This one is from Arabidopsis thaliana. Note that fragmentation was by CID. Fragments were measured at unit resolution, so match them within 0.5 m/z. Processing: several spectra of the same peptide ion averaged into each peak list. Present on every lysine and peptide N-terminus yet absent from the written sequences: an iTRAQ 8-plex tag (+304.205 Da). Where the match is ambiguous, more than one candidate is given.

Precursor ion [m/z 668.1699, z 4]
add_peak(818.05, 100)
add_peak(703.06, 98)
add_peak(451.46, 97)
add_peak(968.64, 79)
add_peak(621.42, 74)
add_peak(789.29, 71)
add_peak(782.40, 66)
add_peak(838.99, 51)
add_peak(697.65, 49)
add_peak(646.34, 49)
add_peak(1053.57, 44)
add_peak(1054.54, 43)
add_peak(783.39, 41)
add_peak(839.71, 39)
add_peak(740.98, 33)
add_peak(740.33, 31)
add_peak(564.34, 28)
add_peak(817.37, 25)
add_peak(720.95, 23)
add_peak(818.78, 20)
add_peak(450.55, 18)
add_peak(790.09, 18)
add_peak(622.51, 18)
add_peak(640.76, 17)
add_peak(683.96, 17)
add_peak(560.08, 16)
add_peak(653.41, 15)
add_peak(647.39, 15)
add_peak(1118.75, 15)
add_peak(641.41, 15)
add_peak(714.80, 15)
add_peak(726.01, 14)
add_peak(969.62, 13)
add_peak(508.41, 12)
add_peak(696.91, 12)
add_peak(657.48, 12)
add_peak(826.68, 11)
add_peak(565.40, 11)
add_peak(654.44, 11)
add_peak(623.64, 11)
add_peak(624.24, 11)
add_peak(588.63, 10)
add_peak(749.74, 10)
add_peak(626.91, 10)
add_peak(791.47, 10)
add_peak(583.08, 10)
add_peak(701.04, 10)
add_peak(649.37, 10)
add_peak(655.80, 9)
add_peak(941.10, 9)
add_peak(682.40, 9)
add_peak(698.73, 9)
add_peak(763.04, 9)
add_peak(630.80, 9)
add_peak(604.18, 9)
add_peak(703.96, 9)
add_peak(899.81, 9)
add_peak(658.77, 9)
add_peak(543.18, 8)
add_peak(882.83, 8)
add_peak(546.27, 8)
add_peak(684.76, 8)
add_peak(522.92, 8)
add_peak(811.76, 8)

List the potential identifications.
KLSETLLGILSDGLGLK
Confidence: 0.99

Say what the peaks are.
451.46 (y1); 968.64 (b13²⁺); 621.42 (y3); 782.40 (b9²⁺); 838.99 (b10²⁺); 697.65 (b7²⁺); 1053.57 (b15²⁺); 564.34 (y2); 622.51 (y3 M+1); 726.01 (b8²⁺); 565.40 (y2 M+1); 791.47 (y5); 882.83 (b11²⁺)

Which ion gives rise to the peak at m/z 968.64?
The identity of the m/z 968.64 peak is b13²⁺: the first 13 residues (KLSETLLGILSDG), charge 2+.

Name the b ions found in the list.
b7, b8, b9, b10, b11, b13 and b15.

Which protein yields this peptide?
Flavonol synthase/flavanone 3-hydroxylase (FLS1, Q96330), residues 168 to 184.

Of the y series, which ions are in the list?
y1, y2, y3 and y5.